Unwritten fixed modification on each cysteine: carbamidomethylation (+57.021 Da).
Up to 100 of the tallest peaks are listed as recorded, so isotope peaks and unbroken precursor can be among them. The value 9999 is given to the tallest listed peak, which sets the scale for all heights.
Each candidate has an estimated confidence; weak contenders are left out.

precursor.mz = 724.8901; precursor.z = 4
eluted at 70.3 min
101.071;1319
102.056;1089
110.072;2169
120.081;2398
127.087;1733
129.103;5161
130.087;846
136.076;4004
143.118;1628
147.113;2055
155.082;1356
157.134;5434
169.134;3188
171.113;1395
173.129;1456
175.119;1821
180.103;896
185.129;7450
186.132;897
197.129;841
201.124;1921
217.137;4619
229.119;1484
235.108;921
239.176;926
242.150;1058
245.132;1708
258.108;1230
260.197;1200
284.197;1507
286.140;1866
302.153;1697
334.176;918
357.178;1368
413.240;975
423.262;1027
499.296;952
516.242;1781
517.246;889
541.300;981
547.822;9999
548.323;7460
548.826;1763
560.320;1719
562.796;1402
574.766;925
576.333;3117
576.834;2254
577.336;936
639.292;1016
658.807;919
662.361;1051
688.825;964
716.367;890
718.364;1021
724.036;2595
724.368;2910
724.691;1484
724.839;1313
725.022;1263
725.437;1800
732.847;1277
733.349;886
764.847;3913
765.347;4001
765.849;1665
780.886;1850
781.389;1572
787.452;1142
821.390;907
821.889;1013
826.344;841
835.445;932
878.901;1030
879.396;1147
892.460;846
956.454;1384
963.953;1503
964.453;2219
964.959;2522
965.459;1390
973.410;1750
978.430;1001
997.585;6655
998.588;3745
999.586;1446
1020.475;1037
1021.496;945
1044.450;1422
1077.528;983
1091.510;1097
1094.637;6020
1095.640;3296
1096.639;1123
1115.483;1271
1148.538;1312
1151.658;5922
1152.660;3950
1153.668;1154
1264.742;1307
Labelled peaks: 147.113 (y1 +K), 260.197 (y2 +L), 423.262 (y3 +Y), 560.320 (y4 +H), 787.452 (y6 +NI), 997.585 (y8 +PL), 499.296 (y8++), 1094.637 (y9 +P), 547.822 (y9++), 1151.658 (y10 +G), 576.333 (y10++), 1264.742 (y11 +L), 185.129 (b2 +LA), 284.197 (b3 +V), 413.240 (b4 +E), 541.300 (b5 +Q), 716.367 (b13++), 780.886 (b14++ +E), 129.103 (y1-H2O), 130.087 (y1-NH3), 892.460 (b17-H2O++), 157.134 (a2), 127.087 (GP-CO internal), 143.118 (AV-CO internal), 155.082 (GP internal), 171.113 (AV internal), 201.124 (VE-CO internal), 229.119 (VE internal), 242.150 (QL internal), 258.108 (EQ internal), 357.178 (VEQ internal), 101.071 (immonium Q), 102.056 (immonium E), 110.072 (immonium H), 136.076 (immonium Y), 186.132 (b2 iso1), 548.323 (y9++ iso1), 548.826 (y9++ iso2), 576.834 (y10++ iso1), 577.336 (y10++ iso2), 781.389 (b14++ iso1), 998.588 (y8 iso1), 999.586 (y8 iso2), 1095.640 (y9 iso1), 1096.639 (y9 iso2), 1152.660 (y10 iso1), 1153.668 (y10 iso2)
Likeliest peptide: LAVEQLQSHPEAQEALGPPLNIHYLK via the M+1 peak
Reliability: 0.90
Modifications: none | Chemical formula: C131H207N35O39 | Calculated monoisotopic mass: 2894.5290 Da | Source protein: Cytochrome c oxidase assembly factor 1 homolog (COA1, Q9GZY4) | Order not fixed by the main ion series: L1-A2, L6-Q13, P19-L20, N21-I22

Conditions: Derived from Homo sapiens. Conditions of this sample: material: kidney tissue; method: LC-MS/MS, Q Exactive HF. Proteins were proteolysed with trypsin. Fragment ions were generated by HCD.